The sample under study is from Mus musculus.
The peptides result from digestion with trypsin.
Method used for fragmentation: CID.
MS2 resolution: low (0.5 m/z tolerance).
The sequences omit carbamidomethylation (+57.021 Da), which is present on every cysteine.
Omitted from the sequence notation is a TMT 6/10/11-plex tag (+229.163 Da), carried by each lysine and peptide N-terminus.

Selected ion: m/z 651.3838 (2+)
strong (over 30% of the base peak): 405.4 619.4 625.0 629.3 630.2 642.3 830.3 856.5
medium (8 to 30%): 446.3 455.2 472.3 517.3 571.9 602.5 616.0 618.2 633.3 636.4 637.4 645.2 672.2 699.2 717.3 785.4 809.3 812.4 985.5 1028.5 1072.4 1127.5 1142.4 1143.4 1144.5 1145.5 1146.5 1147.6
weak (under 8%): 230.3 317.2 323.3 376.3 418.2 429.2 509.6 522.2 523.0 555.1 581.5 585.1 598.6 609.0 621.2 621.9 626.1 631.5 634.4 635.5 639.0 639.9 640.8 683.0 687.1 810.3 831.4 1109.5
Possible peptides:
  SEALSLPTVR, 99%
Modifications: only the fixed ones
Molecular formula: C54[13C]4H101N14[15N]O18
Calculated monoisotopic mass: 1300.7554 Da
Precursor mass error: -1.8 ppm
Explained intensity: 35%
Bonds covered: 8 of 9
Taxon: Mus musculus
Neutral mass: 1300.753 Da
Residues whose order the peaks leave open: P7-T8
Fragment annotation: 472.3 y4; 672.2 y6; 785.4 y7; 856.5 y8; 985.5 y9; 317.2 b1; 446.3 b2; 517.3 b3; 717.3 b5; 830.3 b6; 1028.5 b8; 1127.5 b9; 455.2 y4-NH3; 699.2 b5-H2O; 812.4 b6-H2O; 1109.5 b9-H2O; 418.2 a2; 642.3 prec-H2O++; 831.4 b6 M+1